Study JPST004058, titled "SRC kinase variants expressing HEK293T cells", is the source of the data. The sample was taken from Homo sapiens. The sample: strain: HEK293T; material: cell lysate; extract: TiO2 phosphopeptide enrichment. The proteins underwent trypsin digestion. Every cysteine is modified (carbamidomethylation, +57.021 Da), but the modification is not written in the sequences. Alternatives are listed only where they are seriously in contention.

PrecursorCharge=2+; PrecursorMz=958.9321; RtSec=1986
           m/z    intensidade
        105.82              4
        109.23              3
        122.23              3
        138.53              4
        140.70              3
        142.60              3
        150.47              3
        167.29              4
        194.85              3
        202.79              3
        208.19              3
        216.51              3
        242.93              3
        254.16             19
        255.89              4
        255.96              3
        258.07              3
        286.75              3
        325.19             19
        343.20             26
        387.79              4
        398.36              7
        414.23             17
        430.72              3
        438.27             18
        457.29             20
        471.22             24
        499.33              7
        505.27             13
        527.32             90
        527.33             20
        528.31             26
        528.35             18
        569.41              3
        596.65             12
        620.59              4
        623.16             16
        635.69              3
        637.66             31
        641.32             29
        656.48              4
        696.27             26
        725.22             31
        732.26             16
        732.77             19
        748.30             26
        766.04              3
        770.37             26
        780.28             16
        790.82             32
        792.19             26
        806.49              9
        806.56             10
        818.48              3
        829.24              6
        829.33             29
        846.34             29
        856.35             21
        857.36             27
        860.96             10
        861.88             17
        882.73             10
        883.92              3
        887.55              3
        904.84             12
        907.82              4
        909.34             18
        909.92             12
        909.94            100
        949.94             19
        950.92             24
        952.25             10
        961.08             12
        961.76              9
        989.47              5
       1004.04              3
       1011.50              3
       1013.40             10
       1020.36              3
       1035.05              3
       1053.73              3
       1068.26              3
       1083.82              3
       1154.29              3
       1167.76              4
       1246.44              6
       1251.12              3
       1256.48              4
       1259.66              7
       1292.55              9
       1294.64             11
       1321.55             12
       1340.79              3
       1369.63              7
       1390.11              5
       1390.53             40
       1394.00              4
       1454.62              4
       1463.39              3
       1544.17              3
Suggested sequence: LASALAPS(+79.97)IY(+79.97)EHEDIK (0.90)
Elemental formula: C79H127N19O32P2
Calculated mass: 1915.8370 Da
Error: +6.6 ppm
Bonds covered: 6 of 15
Protein's organism: Homo sapiens
Precursor neutral mass: 1915.850 Da
Order not fixed by the main ion series: L1-A4, L5-A6, P7-I9, H12-D14, I15-K16
Marked peaks:
325.19,b4-H2O
343.20,b4
438.27,b5-H2O
527.32,b6
641.32,y5
770.37,y6
829.33,b14++
1013.40,y7
1292.55,y10-H3PO4
1390.53,y10